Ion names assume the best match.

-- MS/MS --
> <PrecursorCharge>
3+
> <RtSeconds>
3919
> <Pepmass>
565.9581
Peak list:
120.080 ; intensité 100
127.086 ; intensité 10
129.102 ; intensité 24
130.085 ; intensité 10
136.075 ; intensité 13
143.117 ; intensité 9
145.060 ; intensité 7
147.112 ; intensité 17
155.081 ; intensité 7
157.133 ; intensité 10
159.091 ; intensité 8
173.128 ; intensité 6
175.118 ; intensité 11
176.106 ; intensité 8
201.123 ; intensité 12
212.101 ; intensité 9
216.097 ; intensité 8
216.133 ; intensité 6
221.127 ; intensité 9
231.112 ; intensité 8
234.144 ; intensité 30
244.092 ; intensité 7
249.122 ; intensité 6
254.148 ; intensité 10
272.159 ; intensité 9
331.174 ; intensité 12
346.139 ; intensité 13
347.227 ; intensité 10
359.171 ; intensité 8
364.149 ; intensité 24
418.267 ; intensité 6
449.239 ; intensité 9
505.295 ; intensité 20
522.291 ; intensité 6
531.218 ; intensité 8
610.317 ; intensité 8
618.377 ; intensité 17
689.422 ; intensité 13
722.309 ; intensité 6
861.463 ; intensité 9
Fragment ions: 120.080 (F immonium); 127.086 (internal-PG-CO); 129.102 (y1-H2O); 130.085 (y1-NH3); 147.112 (y1); 155.081 (internal-PG); 201.123 (y4-NH3²⁺); 212.101 (internal-PGG); 216.097 (internal-D[Carbamidomethyl]A-CO); 216.133 (y2-H2O); 221.127 (a2); 231.112 (b2-H2O); 234.144 (y2); 244.092 (internal-D[Carbamidomethyl]A); 249.122 (b2); 254.148 (internal-ALS-H2O); 272.159 (internal-ALS); 346.139 (b3-H2O); 347.227 (y3); 359.171 (internal-PGGF); 364.149 (b3); 418.267 (y4); 505.295 (y5); 531.218 (internal-PGGFD[Carbamidomethyl]); 610.317 (y12²⁺); 618.377 (y6); 689.422 (y7); 861.463 (y8)
Best hit: FTDIPGGFD[Carbamidomethyl]ALSAISK, fairly confident, 90%
Mods: carbamidomethylation on D9; Calculated monoisotopic mass: 1694.8516 Da; Protein: Uncharacterized protein (PTTT1_LOCUS15334, A0A8J9T9Z0); Location: 59-74

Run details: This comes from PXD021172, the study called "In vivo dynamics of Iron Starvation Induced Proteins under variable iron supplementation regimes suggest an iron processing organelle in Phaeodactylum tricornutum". The sample was obtained from Phaeodactylum tricornutum. The sample: material: cells. Cleavage enzyme: trypsin. The mass spectrometer was Q Exactive Plus.